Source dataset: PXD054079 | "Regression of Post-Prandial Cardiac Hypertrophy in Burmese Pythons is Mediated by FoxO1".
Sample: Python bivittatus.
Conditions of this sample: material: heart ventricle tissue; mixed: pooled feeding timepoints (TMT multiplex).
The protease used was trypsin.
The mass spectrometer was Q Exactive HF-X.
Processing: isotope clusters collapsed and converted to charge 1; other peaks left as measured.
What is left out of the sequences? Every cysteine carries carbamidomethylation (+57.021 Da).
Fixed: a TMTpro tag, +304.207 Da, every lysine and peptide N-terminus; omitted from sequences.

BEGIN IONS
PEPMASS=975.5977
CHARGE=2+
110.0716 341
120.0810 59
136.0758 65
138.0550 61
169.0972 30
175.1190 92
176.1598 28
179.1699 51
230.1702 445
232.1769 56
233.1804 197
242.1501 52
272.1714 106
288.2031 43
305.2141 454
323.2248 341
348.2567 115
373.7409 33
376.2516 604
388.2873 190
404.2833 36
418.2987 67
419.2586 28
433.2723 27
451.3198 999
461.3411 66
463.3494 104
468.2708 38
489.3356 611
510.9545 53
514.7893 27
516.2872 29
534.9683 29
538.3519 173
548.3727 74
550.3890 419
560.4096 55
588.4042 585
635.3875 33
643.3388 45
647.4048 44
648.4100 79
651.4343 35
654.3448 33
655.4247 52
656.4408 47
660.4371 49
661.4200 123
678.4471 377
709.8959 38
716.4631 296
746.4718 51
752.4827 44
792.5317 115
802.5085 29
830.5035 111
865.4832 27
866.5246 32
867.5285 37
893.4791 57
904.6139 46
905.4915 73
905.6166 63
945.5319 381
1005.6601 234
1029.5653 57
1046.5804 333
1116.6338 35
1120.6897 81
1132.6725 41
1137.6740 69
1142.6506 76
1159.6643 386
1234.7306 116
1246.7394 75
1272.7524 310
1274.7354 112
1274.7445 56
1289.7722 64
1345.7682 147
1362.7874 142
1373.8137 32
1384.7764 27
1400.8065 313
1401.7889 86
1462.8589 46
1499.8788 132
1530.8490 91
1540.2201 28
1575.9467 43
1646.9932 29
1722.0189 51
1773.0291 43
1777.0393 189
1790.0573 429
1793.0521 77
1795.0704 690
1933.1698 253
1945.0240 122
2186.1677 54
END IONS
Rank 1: ALVQNDTLLQVK
Assignment confidence: 0.99
Competing matches: -
Monoisotopic mass: 1949.1807 Da | Precursor error: +0.1 ppm | Backbone bonds with an ion: 11 of 11 | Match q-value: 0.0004 | Source protein: Histone H1x (LOC103053982, A0A9F2PLI6) | Residues: 103-114
Fragment assignments:
451.3198  y1
489.3356  b2
376.2516  b1
588.4042  b3
305.2141  intact tag
550.3890  y2
1159.6643  b8
945.5319  b6
678.4471  y3
1046.5804  b7
1400.8065  b10
1272.7524  b9
716.4631  b4
1005.6601  y6
1345.7682  y9-NH3
1362.7874  y9
1499.8788  b11
661.4200  y3-NH3
1234.7306  y8
348.2567  a1
830.5035  b5
1120.6897  y7
461.3411  a2
560.4096  a3
242.1501  internal LQ
660.4371  y3-H2O
904.6139  y5
802.5085  a5